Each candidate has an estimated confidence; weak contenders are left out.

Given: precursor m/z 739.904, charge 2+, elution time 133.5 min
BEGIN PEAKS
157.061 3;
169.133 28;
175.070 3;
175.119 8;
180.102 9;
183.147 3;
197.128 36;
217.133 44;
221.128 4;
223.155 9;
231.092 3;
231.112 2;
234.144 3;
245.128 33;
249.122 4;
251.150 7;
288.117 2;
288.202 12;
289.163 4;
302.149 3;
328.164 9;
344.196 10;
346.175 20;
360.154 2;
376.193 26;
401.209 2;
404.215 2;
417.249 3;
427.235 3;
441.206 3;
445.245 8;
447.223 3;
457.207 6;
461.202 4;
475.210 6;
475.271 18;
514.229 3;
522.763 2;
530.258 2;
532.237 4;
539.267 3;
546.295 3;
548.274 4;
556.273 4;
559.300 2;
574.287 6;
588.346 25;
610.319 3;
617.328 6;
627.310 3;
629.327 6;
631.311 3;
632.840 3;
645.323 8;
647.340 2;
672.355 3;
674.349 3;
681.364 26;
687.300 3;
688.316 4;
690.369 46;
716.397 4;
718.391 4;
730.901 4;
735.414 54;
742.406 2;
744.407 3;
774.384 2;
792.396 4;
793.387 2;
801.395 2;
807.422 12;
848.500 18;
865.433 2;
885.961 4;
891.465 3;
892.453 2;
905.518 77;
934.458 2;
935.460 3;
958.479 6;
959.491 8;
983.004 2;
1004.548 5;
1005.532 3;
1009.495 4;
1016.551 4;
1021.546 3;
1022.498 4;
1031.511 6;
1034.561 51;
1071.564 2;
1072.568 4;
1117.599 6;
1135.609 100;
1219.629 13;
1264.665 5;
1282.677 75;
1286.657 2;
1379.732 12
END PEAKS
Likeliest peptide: VPFTEGLFLVSNR (0.99)
Chemical formula: C69H107N17O19
Calculated monoisotopic mass: 1477.7929 Da
Matched intensity: 76%
Bond coverage: 12 of 12
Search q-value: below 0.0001
Protein's organism: Aquifex aeolicus
Observed mass: 1477.793 Da
Labelled peaks:
a2: 169.133
y1: 175.119
b2: 197.128
internal PF-28: 217.133
internal FT-28: 221.128
internal FT-18: 231.112
internal PF: 245.128
internal FT: 249.122
internal TEG: 288.117
y2: 289.163
internal PFT-18: 328.164
b3: 344.196
internal PFT: 346.175
y3: 376.193
a4: 417.249
b4-18: 427.235
b4: 445.245
internal EGLF: 447.223
internal PFTEG: 532.237
a5: 546.295
b5-18: 556.273
y10-18^2: 559.300
b5: 574.287
y5: 588.346
b6: 631.311
y11-18^2: 632.840
internal PFTEGL: 645.323
y12-18^2: 681.364
y12^2: 690.369
y6-17: 718.391
parent-18^2: 730.901
y6: 735.414
y7: 848.500
b8: 891.465
y8: 905.518
b9: 1004.548
y9-18: 1016.551
y9: 1034.561
y10-18: 1117.599
y10: 1135.609
y11-18: 1264.665
y11: 1282.677
y12: 1379.732
Probably co-isolated: HISYGEIKDVLSELPEDIR, charge 3, m/z 738.39; its peaks: b2 251.150, y2 288.202, y5 629.327, y6 742.406, y8 958.479, y9 1071.564

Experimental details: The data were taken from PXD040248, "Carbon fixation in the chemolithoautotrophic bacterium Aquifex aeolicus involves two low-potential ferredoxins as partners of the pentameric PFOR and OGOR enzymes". Sample organism: Aquifex aeolicus. Recorded for this sample: strain: VF5; material: cells; medium: SME mineral medium with thiosulfate under H2/CO2; time: late exponential phase; extract: total protein extract (5% SDS), S-Trap digestion. The protease used was trypsin. Mass spectrometer: Q Exactive. Fragmentation method: HCD.